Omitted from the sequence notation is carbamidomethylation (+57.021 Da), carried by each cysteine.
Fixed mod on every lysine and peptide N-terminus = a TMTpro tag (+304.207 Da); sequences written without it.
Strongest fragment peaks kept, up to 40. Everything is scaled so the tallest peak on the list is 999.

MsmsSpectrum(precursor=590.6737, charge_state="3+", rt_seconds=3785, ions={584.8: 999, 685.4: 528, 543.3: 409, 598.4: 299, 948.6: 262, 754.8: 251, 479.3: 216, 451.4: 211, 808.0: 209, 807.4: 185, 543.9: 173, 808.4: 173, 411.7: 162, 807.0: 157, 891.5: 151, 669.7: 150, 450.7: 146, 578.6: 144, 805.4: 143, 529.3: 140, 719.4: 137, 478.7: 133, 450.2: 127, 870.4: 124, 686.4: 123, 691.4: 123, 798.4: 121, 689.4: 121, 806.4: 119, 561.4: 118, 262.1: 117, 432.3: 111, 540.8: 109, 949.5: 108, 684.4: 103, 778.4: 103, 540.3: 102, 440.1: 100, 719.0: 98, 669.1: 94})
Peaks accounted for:
451.4  y1 +K
598.4  y2 +F
685.4  y3 +S
411.7  y4++ +H
440.1  y5++ +G
540.8  y7++ +SI
691.4  b4
778.4  b5 +S
891.5  b6 +I
948.6  b7 +G
543.3  b8++ +H
805.4  y4-NH3
584.8  precursor-H2O+++
686.4  y3 isotope
949.5  b7 isotope
Peptide call: GSLESIGHSFK
Chance of being right: 0.99
Alternatives: none
PTMs: only the fixed ones; Molecular formula: C67[13C]14H130N16[15N]4O23; Calculated monoisotopic mass: 1768.9969 Da; Intensity explained: 52%; Bond coverage: 7 of 10; Source protein: Glutathione hydrolase proenzyme (KY5_6696, A0A291QJS0); Protein positions: 534-544; Protein's organism: Streptomyces formicae; Precursor neutral mass: 1768.999 Da; Order not fixed by the main ion series: G1-E4

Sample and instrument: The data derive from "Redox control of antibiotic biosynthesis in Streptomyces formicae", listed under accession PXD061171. Source species: Streptomyces formicae. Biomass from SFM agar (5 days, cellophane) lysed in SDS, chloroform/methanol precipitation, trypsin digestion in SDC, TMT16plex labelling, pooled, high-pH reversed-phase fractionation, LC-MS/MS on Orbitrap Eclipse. Sample conditions: material: whole-cell biomass; medium: SFM agar; time: 5 days growth. Proteolysis was carried out with trypsin. Fragmentation was carried out by CID, with Orbitrap Eclipse as the instrument. Fragment m/z values are accurate only to about 0.5.